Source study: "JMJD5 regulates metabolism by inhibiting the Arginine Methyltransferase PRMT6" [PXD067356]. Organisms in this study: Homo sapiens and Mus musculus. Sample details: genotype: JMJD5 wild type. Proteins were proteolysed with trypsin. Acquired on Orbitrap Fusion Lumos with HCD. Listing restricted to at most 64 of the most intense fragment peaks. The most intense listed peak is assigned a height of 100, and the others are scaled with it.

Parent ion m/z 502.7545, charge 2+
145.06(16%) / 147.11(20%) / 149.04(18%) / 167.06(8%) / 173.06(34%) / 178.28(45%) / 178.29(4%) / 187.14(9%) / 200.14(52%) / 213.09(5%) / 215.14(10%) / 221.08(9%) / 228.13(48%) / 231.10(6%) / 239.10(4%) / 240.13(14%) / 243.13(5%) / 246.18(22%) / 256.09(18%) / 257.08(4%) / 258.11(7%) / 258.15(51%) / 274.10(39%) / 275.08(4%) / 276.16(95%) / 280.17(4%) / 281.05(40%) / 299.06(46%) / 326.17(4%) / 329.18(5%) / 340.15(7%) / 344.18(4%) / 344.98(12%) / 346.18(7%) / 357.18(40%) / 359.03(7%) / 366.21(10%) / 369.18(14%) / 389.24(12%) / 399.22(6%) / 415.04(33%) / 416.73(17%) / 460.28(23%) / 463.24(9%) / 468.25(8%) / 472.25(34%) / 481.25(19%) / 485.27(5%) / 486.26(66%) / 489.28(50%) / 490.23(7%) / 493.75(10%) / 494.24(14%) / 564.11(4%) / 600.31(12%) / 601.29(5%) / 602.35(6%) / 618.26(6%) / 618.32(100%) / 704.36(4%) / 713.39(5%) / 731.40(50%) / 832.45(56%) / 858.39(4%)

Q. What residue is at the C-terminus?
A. Lysine, K.

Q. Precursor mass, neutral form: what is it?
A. In daltons, 1003.494, from (m/z − 1.00728) × 2.

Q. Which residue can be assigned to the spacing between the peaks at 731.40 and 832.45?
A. The distance between the peaks is 101.05, which fits the residue mass of threonine (T), 101.05.

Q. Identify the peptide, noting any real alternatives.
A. [+43.0058]-ETLEGREK
Est. probability: 90%

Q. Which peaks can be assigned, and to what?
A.
a1 145.06
y1 147.11
b1 173.06
internal TL-28 187.14
internal TL 215.14
internal LE 243.13
b2-18 256.09
y2-18 258.15
b2 274.10
y2 276.16
internal TLE-18 326.17
internal TLE 344.18
y6(2+) 366.21
b3-18 369.18
y7(2+) 416.73
y4 489.28
precursor-18(2+) 493.75
precursor-17(2+) 494.24
y5-18 600.31
y5-17 601.29
y5 618.32
y6-18 713.39
y6 731.40
y7 832.45
b7 858.39

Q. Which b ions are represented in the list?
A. b1, b2 and b7.

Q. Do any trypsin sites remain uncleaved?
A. 1 altogether: after R6.

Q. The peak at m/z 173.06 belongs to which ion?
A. At m/z 173.06: b1, corresponding to the first residue (E), charge 1+.

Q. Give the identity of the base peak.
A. The ion observed at m/z 618.32 is y5. It represents the last 5 residues (EGREK), charge 1+.